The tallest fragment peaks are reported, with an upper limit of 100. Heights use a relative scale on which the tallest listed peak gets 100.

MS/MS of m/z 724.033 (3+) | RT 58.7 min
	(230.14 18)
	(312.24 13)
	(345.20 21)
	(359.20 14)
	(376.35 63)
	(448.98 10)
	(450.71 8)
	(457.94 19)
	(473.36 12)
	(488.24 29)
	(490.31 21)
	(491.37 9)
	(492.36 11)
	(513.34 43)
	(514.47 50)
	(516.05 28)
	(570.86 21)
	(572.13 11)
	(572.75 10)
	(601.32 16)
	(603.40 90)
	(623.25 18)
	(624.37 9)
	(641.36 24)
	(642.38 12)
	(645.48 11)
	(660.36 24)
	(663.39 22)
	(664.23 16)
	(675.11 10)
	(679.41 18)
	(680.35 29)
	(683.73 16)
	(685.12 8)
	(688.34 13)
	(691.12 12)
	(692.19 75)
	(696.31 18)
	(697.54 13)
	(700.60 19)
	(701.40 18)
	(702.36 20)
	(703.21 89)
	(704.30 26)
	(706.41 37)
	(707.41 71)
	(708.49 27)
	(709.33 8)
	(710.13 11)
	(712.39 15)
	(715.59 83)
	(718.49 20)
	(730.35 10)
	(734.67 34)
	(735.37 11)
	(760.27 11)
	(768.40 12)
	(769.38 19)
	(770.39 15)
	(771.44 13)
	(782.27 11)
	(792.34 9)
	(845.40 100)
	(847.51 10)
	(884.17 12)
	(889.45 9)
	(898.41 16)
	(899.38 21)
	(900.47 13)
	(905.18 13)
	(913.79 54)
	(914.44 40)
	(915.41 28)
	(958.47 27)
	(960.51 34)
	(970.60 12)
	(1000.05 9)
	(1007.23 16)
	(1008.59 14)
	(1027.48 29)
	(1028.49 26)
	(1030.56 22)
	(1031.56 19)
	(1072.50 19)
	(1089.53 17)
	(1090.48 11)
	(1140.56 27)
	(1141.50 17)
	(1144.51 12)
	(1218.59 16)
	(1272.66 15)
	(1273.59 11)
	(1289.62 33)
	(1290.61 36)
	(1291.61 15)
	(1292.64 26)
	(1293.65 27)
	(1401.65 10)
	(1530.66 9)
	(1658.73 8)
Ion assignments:
y1	376.35
y2	513.34
y3	641.36
y4	770.39
y5	899.38
y6	1030.56
y11(2+)	734.67
y14(2+)	913.79
b1	345.20
b4	703.21
b5	760.27
b7	914.44
b7(2+)	457.94
b8	1027.48
b8(2+)	514.47
b9	1140.56
b9(2+)	570.86
b14(2+)	898.41
y3+i	642.38
b4+i	704.30
y5+i	900.47
b7+i	915.41
b9+i	1141.50
Top candidate: [+229.1629]-N[+0.9840]NEDGPGLIMEEQHK[+229.1629]
Posterior probability: 75%
Other candidates: [+229.1629]-NN[+0.9840]EDGPGLIMEEQHK[+229.1629] - 15%
Too few site-determining ions to place the modification firmly.

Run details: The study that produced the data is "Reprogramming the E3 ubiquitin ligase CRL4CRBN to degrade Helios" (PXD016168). The sample was prepared from Homo sapiens. Conditions of this sample: run type: fraction series; strain: Jurkat; material: cells; health: T-cell acute lymphoblastic leukemia cell line; time: 4 hours; tmt channels: vehicle (DMSO) x3, ALV1 1 µM, ALV2 1 µM; fraction: 2. For digestion, trypsin was used. Data were collected with CID fragmentation on Orbitrap Fusion Lumos. Fragment m/z values are accurate only to about 0.5.